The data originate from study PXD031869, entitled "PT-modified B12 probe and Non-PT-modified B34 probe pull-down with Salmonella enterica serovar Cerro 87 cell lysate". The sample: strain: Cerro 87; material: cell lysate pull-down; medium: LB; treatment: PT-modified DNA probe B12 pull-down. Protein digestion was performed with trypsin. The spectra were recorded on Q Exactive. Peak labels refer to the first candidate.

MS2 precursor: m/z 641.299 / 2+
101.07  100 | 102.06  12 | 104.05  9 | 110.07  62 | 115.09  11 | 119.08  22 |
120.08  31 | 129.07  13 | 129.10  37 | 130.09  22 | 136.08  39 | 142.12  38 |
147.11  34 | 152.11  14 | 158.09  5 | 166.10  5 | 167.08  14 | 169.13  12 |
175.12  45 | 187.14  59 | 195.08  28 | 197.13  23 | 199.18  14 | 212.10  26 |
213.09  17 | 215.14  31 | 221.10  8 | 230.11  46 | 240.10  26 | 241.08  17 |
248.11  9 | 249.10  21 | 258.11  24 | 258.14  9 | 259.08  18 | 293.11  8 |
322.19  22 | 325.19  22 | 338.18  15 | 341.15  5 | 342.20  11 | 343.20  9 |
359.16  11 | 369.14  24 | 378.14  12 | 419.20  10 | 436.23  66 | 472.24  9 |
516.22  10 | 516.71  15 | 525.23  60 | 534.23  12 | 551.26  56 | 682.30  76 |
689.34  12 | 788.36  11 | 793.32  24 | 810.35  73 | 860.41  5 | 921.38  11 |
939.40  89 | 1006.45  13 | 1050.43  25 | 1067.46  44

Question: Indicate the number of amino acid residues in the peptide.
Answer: Peptide length = 10 residues.

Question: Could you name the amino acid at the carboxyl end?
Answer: Arginine [R].

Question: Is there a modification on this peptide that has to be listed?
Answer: No modifications to list.

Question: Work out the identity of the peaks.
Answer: y1 (175.12), y2 (322.19), y3 (436.23), y4 (551.26), y5 (682.30), y6 (810.35), y7 (939.40), y8 (1067.46), y8^2+ (534.23), b2 (215.14), b3 (343.20), b4 (472.24), y1-NH3 (158.09), y3-NH3 (419.20), y6-NH3 (793.32), y7-H2O (921.38), y8-NH3 (1050.43), y8-H2O^2+ (525.23), b2-H2O (197.13), b3-H2O (325.19), a2 (187.14), TQ-H2O internal (212.10), TQ internal (230.11), QE-H2O internal (240.10), QE internal (258.11), TQE-H2O internal (341.15), TQE internal (359.16), imm. Q (101.07), imm. E (102.06), imm. M (104.05), imm. F (120.08)

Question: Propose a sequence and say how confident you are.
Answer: LTQEQMDNFR
Certainty: almost certain, 99%

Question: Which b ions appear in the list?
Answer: b2, b3 and b4.